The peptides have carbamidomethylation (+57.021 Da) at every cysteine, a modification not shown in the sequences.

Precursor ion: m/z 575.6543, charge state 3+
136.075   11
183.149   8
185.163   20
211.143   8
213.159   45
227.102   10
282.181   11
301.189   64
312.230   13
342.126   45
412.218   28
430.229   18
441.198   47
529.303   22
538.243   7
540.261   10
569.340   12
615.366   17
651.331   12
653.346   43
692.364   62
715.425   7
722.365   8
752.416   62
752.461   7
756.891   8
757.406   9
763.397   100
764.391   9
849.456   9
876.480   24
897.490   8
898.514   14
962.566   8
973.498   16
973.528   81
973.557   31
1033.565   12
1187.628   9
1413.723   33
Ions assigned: 763.397 y7, 973.528 y9, 301.189 y3, 752.416 b7, 692.364 y6, 441.198 int(VPED), 342.126 int(PED), 213.159 b2, 653.346 b6, 1413.723 y13, 412.218 y4-H2O, 876.480 y8, 529.303 y5, 185.163 a2, 430.229 y4, 312.230 b3, 651.331 int(PEDVPI), 136.075 Y immonium, 282.181 int(PIA), 227.102 int(PE), 849.456 b8, 1187.628 y11, 211.143 int(PI), 183.149 int(PI-CO), 962.566 b9, 756.891 y14²⁺
Putative peptide: LVVPEDVPIAYVEPGK, probability 99%
Modifications: none; Calculated monoisotopic mass: 1723.9396 Da; Explained intensity: 83%; Bond coverage: 11 of 15; Stretches of unproven order: L1-V2, P4-E5, P14-K16

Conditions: Sample organism: Pseudomonas syringae. Recorded for this sample: material: culture supernatant (secretome); medium: hrp-inducing minimal medium (HIM). Protein digestion was performed with trypsin. The mass spectrometer was TripleTOF 5600.